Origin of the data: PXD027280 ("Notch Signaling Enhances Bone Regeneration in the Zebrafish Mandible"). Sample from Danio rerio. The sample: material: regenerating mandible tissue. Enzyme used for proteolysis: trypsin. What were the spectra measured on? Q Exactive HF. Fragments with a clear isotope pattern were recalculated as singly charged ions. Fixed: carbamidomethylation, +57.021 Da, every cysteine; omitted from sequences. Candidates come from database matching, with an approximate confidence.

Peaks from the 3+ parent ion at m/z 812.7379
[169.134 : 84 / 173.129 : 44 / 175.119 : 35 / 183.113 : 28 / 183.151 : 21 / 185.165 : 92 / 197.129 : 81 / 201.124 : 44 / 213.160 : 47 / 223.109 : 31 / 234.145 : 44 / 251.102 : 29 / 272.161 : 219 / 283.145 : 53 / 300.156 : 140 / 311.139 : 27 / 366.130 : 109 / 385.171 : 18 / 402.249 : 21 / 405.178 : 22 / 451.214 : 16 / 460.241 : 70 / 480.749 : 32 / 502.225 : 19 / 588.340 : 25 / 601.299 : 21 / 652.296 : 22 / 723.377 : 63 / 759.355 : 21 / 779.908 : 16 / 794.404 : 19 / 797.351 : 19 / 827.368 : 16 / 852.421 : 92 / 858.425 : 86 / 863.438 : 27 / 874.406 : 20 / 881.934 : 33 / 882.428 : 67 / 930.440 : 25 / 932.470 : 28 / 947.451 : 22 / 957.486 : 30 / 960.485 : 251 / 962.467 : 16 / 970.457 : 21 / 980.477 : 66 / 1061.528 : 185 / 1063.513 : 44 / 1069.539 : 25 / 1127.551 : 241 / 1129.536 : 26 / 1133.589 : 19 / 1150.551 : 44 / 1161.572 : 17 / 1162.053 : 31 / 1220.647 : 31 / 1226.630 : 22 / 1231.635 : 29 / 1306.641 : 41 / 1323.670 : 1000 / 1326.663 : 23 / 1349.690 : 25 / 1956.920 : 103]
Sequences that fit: {"VIESSENVVTM[+15.9949]GITPSAECIVGK": "very likely, 90%"}
Mods: oxidation on M11
Elemental formula: C102H174N26O38S2
Explained intensity: 21%
Cleavages seen: 8 of 22
Protein's organism: Danio rerio
Measured neutral mass: 2435.192 Da
Order taken from the database: V1-I2, E3-N7, T10-M11, G12-I13, S16-K23
Assignments:
* 960.485 = y9
* 1061.528 = y10
* 1956.920 = b19-CH4SO
* 185.165 = a2
* 858.425 = b8
* 213.160 = b2
* 480.749 = y9++
* 957.486 = b9
* 1231.635 = y12
* 863.438 = y8
* 759.355 = b7